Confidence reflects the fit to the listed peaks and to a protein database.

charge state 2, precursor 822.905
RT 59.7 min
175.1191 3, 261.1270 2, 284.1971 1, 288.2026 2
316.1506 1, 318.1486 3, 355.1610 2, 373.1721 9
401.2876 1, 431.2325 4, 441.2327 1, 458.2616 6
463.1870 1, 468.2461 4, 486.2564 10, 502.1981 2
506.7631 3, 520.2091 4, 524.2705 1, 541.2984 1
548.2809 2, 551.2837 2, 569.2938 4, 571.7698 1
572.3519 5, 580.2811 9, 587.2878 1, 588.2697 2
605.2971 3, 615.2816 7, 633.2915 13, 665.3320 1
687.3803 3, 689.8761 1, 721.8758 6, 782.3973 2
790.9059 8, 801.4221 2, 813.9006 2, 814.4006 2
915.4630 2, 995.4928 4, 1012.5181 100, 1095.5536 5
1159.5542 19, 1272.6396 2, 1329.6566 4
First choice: SDLGLM(ox)PNNDGNIIR
Estimated confidence: very high, 99%
Elemental formula: C67H113N21O25S
Calculated monoisotopic mass: 1643.7937 Da
Matched intensity: 94%
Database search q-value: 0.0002
Organism: Dehalococcoides mccartyi
Observed mass: 1643.795 Da
Interpreted peaks: y1 (175.1191); internal-LM(ox) (261.1270); internal-LGL (284.1971); y2 (288.2026); b3 (316.1506); internal-GLM(ox) (318.1486); b4-H2O (355.1610); b4 (373.1721); y3 (401.2876); internal-LGLM(ox) (431.2325); a5 (458.2616); b5-H2O (468.2461); b5 (486.2564); y9²⁺ (506.7631); y10-CH4SO²⁺ (548.2809); b6-CH4SO (569.2938); y10-NH3²⁺ (571.7698); y5 (572.3519); y10²⁺ (580.2811); a6 (605.2971); b6-H2O (615.2816); b6 (633.2915); y12²⁺ (665.3320); y6 (687.3803); y13-CH4SO²⁺ (689.8761); y13²⁺ (721.8758); precursor-CH4SO²⁺ (790.9059); y7 (801.4221); precursor-H2O²⁺ (813.9006); precursor-H2O²⁺+i (814.4006); y8 (915.4630); y9-NH3 (995.4928); y9 (1012.5181); y10-CH4SO (1095.5536); y10 (1159.5542); y11 (1272.6396); y12 (1329.6566)

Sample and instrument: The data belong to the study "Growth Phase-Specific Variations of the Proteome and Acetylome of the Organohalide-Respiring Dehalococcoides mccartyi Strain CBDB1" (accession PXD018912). Origin (species): Dehalococcoides mccartyi CBDB1. Peptides were produced with trypsin as the protease.